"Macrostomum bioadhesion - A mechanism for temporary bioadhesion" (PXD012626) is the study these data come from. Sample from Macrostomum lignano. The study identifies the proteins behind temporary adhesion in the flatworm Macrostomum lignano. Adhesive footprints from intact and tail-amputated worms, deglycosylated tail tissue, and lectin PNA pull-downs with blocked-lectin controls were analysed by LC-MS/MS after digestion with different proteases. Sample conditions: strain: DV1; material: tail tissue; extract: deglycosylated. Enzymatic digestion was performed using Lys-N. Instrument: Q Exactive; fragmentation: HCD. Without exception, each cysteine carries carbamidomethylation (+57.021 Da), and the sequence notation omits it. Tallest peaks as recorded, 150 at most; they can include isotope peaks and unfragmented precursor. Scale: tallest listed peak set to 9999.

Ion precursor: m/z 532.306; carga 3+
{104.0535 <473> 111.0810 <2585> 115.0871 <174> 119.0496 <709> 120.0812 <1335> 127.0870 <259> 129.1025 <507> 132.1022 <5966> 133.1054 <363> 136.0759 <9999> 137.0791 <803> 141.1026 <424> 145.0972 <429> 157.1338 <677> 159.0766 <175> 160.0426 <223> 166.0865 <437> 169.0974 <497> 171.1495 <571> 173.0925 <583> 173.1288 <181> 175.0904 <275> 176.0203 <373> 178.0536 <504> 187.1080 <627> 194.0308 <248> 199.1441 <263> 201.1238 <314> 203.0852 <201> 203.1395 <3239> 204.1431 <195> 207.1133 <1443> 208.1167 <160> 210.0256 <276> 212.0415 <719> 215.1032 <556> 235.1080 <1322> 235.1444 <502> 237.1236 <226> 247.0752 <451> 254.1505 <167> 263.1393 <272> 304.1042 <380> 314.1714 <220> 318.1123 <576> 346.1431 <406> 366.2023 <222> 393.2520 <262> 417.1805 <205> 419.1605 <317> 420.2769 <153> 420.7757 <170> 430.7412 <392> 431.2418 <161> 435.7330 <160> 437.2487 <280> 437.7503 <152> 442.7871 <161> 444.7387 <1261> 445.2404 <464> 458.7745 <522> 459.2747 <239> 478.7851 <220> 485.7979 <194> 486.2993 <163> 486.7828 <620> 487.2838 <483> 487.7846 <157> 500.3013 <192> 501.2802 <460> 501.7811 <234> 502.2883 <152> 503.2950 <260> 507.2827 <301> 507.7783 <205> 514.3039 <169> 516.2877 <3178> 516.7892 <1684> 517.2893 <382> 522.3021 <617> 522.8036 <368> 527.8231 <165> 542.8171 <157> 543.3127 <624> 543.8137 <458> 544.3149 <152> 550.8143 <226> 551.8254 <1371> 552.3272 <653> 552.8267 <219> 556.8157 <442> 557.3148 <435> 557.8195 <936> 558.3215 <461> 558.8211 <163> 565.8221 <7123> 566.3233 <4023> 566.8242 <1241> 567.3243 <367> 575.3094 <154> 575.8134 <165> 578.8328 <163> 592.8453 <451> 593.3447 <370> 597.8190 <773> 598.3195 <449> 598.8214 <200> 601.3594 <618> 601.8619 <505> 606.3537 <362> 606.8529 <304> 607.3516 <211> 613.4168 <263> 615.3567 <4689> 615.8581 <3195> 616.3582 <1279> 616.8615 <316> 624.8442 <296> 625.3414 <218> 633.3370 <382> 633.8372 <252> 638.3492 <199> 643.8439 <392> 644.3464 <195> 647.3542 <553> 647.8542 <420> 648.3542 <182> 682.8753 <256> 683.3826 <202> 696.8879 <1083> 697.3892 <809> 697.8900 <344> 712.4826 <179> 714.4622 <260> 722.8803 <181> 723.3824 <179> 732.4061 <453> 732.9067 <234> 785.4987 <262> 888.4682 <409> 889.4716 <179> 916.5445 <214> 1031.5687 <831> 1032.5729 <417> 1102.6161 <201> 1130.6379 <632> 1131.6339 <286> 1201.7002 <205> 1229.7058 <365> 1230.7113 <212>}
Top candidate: KRKTVTAMDVVYAL (99%)
Modified residues: none
Calculated monoisotopic mass: 1593.8912 Da
Measured neutral mass: 1593.896 Da
Fragment assignments:
104.0535: imm(M)
132.1022: y1
133.1054: y1+i
136.0759: imm(Y)
137.0791: imm(Y)+i
145.0972: internal TA-CO
171.1495: internal VV-CO
173.0925: internal TA
173.1288: internal TV-CO
175.0904: internal AM-CO
187.1080: internal DV-CO
199.1441: internal VV
201.1238: internal TV
203.0852: internal AM
203.1395: y2
204.1431: y2+i
207.1133: internal YA-CO
208.1167: internal YA-CO+i
215.1032: internal DV
235.1080: internal YA
235.1444: internal VY-CO
247.0752: internal MD
263.1393: internal VY
314.1714: internal DVV
318.1123: internal AMD
346.1431: internal MDV
366.2023: y3
393.2520: b7²⁺
417.1805: internal AMDV
419.1605: internal TAMD
458.7745: b8²⁺
459.2747: b8²⁺+i
507.2827: b9-H2O²⁺
516.2877: b9²⁺
516.7892: b9²⁺+i
517.2893: b9²⁺+2i
556.8157: b10-H2O²⁺
557.3148: b10-H2O²⁺+i
565.8221: b10²⁺
566.3233: b10²⁺+i
566.8242: b10²⁺+2i
567.3243: b10²⁺+3i
606.3537: b11-H2O²⁺
606.8529: b11-H2O²⁺+i
607.3516: b11-H2O²⁺+2i
613.4168: b5
615.3567: b11²⁺
615.8581: b11²⁺+i
616.3582: b11²⁺+2i
616.8615: b11²⁺+3i
696.8879: b12²⁺
697.3892: b12²⁺+i
697.8900: b12²⁺+2i
714.4622: b6
732.4061: b13²⁺
732.9067: b13²⁺+i
785.4987: b7
916.5445: b8
1031.5687: b9
1032.5729: b9+i
1130.6379: b10
1131.6339: b10+i
1229.7058: b11
1230.7113: b11+i